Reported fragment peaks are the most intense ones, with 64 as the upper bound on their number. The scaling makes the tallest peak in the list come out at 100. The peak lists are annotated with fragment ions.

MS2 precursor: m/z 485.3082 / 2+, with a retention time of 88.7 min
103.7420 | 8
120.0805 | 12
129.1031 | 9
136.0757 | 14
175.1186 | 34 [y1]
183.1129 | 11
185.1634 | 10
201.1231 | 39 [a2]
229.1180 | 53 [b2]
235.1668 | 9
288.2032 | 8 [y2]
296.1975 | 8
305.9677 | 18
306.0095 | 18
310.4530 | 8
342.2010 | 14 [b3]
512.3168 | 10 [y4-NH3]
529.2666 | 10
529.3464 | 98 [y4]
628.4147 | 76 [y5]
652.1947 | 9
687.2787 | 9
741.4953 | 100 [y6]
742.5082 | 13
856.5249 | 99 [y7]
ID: IDLVQLLR (99%)
Mods: none | Mass error: -0.0 ppm | Cleavages seen: 6 of 7 | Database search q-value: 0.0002 | Protein: histidine kinase (CD630_22880, Q185F9) | Residues: 536-543 | Measured neutral mass: 968.602 Da | Residues the ladder does not order: Q5-L6

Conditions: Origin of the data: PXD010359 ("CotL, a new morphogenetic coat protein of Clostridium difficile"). Source species: Clostridioides difficile 630. Conditions of this sample: strain: 630; material: spores; extract: total spore proteins, urea 8 M. Digestion was done with trypsin. Mass spectrometer Q Exactive HF, fragmentation HCD.